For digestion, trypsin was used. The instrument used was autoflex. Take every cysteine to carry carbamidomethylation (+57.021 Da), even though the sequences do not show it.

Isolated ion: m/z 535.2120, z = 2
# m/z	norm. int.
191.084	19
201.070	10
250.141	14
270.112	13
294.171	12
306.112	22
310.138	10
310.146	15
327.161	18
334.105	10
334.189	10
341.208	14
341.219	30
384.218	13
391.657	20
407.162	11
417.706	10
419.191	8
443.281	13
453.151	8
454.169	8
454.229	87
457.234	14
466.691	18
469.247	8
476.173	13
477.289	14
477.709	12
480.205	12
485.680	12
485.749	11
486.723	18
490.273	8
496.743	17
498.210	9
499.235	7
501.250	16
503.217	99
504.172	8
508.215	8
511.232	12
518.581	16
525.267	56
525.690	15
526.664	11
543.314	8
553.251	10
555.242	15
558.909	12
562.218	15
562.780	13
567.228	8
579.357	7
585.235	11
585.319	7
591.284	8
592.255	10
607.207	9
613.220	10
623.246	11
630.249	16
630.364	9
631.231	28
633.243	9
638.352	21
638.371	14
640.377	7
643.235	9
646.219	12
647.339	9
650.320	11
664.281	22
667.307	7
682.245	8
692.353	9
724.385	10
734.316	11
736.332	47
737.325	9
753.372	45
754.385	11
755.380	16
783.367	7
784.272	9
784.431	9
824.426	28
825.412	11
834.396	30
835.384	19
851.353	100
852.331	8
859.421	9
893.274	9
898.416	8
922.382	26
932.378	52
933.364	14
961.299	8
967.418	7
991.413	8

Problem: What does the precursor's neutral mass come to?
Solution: 1068.409 Da, obtained as 2 × (m/z − 1.00728).

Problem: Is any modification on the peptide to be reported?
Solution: Yes. To be listed: oxidation on M1 and phosphorylation on S6.

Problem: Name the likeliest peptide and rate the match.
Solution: M(+15.99)ADLDS(+79.97)PPK (very high, 99%)

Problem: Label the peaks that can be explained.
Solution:
| m/z | ion |
|---|---|
| 341.219 | y3 |
| 508.215 | y4 |
| 623.246 | y5 |
| 736.332 | y6 |
| 851.353 | y7 |
| 922.382 | y8 |
| 334.105 | b3 |
| 562.218 | b5 |
| 525.267 | y5-H3PO4 |
| 638.352 | y6-H3PO4 |
| 753.372 | y7-H3PO4 |
| 824.426 | y8-H3PO4 |
| 201.070 | b2-H2O |
| 631.231 | b6-H3PO4 |
| 191.084 | a2 |
| 306.112 | a3 |
| 503.217 | precursor-CH4SO 2+ |

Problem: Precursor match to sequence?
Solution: Theoretical m/z 535.2172; mass error -9.7 ppm.